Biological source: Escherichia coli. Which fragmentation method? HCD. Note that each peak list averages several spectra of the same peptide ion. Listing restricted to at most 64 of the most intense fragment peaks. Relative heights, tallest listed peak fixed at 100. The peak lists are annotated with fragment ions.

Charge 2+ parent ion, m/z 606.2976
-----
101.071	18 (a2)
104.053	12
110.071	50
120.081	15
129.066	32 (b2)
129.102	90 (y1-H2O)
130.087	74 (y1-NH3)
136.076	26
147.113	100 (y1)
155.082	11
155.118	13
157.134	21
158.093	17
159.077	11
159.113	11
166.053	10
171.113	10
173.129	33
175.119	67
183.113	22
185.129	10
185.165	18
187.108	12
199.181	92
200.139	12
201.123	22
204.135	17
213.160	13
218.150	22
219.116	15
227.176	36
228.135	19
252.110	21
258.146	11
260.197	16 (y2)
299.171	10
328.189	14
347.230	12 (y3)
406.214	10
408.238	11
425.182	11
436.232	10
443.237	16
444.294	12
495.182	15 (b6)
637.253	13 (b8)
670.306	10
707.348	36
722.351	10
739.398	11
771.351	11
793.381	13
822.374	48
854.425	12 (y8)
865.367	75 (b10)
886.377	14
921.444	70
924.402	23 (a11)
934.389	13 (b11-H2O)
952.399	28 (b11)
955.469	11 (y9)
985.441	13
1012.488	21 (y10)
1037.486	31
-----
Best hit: AGAGTDAAIDSLK with a sodium ion in place of a proton (+21.982 Da) (unlocalised) - 75% / AGAGTDAAIDSIK and a sodium ion in place of a proton (+21.982 Da), position not fixed by the fragments - 20%